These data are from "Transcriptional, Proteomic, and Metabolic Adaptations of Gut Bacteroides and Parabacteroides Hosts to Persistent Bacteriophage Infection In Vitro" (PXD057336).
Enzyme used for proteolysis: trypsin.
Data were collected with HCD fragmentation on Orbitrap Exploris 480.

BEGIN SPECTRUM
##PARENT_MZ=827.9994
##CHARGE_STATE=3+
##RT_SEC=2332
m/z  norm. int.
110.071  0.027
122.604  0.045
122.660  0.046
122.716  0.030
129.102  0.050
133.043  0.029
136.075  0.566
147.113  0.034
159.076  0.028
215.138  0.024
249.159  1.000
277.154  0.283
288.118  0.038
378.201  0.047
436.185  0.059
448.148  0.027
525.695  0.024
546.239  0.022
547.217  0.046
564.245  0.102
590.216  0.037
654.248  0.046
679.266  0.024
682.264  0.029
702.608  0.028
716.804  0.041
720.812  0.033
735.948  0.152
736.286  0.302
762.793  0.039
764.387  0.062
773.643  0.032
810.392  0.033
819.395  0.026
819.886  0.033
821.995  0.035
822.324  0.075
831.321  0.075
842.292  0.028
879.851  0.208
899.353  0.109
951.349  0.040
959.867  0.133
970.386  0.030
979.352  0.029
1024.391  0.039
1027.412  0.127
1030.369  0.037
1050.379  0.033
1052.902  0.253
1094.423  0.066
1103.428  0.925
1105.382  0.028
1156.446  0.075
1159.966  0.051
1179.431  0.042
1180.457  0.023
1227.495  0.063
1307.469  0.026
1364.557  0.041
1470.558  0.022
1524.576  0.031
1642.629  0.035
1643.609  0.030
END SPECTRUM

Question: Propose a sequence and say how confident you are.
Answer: YITGEC[Carbamidomethyl]PHC[Carbamidomethyl]HAEGAYGDQC[Carbamidomethyl]EK
Confidence: 0.99

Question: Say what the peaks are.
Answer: {"imm H": 110.071, "y1-H2O": 129.102, "imm C(cam)": 133.043, "imm Y": 136.075, "y1": 147.113, "int. TG": 159.076, "int. IT": 215.138, "a2": 249.159, "b2": 277.154, "int. TGE": 288.118, "b3": 378.201, "y3": 436.185, "int. TGEC[Carbamidomethyl]": 448.148, "y4-H2O": 546.239, "y4-NH3": 547.217, "y4": 564.245, "y5": 679.266, "y19^3": 735.948, "y6": 736.286, "y13^2": 762.793, "y20^3": 773.643, "precursor-H2O^3": 821.995, "precursor-NH3^3": 822.324, "y14^2": 831.321, "y15^2": 879.851, "y7": 899.353, "y16-NH3^2": 951.349, "b17^2": 959.867, "y8": 970.386, "y17^2": 1024.391, "y9": 1027.412, "y18^2": 1052.902, "y19-H2O^2": 1094.423, "y19^2": 1103.428, "y10": 1156.446, "y20^2": 1159.966, "y11": 1227.495, "y12": 1364.557, "y13": 1524.576, "y14-H2O": 1643.609}